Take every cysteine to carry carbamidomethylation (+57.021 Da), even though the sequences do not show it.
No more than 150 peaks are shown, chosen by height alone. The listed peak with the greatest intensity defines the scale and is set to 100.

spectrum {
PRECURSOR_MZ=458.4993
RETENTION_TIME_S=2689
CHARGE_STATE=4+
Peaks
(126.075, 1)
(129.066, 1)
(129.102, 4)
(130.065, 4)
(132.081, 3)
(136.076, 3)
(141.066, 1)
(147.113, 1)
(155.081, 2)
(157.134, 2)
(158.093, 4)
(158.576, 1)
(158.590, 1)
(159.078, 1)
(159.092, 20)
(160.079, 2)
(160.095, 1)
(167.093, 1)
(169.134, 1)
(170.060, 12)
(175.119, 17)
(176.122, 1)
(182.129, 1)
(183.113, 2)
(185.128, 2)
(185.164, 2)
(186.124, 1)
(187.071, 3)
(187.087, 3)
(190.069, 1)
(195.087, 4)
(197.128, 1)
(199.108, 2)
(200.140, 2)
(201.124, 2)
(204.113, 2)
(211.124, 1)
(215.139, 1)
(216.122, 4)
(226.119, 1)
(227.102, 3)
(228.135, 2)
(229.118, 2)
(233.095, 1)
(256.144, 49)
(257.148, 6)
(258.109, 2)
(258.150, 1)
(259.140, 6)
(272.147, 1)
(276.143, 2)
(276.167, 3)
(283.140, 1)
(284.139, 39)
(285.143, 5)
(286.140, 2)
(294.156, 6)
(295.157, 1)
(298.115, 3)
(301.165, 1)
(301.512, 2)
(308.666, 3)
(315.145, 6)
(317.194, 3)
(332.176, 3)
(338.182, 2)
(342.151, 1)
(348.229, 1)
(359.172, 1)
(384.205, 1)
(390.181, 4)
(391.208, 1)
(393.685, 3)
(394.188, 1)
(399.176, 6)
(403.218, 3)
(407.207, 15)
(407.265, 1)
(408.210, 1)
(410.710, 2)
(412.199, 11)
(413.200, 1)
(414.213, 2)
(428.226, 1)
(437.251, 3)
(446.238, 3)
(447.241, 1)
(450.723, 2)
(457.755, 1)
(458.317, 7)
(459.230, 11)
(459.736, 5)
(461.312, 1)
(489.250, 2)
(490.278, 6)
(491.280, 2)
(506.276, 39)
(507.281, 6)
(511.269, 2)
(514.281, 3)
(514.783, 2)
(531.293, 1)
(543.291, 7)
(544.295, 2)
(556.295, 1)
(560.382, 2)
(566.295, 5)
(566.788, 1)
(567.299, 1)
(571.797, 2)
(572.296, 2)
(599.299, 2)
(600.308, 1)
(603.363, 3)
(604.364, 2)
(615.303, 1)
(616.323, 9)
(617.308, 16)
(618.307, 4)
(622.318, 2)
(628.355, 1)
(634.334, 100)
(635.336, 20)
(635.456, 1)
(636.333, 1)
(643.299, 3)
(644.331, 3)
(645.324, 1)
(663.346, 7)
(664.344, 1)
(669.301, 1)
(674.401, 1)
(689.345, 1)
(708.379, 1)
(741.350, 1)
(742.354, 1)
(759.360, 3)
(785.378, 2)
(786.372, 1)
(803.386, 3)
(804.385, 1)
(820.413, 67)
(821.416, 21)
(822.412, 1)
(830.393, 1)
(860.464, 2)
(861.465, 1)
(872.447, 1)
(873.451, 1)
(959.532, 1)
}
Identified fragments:
  175.119 y1 +R
  317.194 y3 +AA
  446.238 y4 +E
  543.291 y5 +P
  272.147 y5 2+
  644.331 y6 +T
  759.360 y7 +D
  872.447 y8 +I
  195.087 b2 +HG
  294.156 b3 +V
  391.208 b4 +P
  490.278 b5 +V
  603.363 b6 +L
  674.401 b7 +A
  860.464 b9 +GE
  959.532 b10 +V
  158.093 y1-NH3
  428.226 y4-H2O
  741.350 y7-H2O
  276.143 b3-H2O
  167.093 a2
  176.122 y1 13C
  295.157 b3 13C
  447.241 y4 13C
  491.280 b5 13C
  544.295 y5 13C
  604.364 b6 13C
  742.354 y7-H2O 13C
  861.465 b9 13C
  873.451 y8 13C
Matches:
1. HGVPVLAGEVIDTPEAAR: 90%
Modified residues: none | Error: +2.5 ppm | Bonds covered: 14 of 17 | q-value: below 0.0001 | Stretches of unproven order: H1-G2, G8-E9

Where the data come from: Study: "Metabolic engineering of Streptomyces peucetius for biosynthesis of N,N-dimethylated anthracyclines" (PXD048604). Organism of origin: Streptomyces peucetius subsp. caesius. Digestion was done with trypsin. The mass spectrometer used was Q Exactive HF, with HCD as the fragmentation method.